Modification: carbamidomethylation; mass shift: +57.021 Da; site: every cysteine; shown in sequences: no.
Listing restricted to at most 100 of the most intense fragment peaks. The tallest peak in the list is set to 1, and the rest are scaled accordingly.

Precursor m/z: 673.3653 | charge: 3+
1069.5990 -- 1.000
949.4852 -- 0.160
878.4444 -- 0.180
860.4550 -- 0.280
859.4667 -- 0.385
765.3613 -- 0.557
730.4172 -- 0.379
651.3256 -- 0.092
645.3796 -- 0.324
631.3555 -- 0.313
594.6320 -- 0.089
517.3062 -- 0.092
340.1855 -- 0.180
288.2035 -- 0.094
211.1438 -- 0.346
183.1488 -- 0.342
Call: ATQHAAANLAPLEVNAVTAR
Estimated probability: 0.90
PTMs: none; Formula: C86H144N28O28; Calculated mass: 2017.0705 Da; Precursor mass error: +1.8 ppm; Intensity explained: 84%; Bonds covered: 8 of 19; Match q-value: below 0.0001; Observed mass: 2017.074 Da; Residues the ladder does not order: A1-A7, P11-L12, A16-R20
Identified fragments:
m/z 517.3062: y5
m/z 631.3555: y6
m/z 730.4172: y7
m/z 859.4667: y8
m/z 1069.5990: y10
m/z 651.3256: b7
m/z 765.3613: b8
m/z 878.4444: b9
m/z 949.4852: b10
m/z 183.1488: internal PL-CO
m/z 211.1438: internal PL
m/z 340.1855: internal PLE

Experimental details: Source organism: Microbacterium sp. Proteins separated briefly by SDS-PAGE, excised as polyacrylamide bands, trypsin-digested; peptides analysed by nanoLC-MS/MS on a Q Exactive HF with a 180-min gradient. Sample conditions: strain: Viu2A. The proteins underwent trypsin digestion. Measured on Q Exactive HF.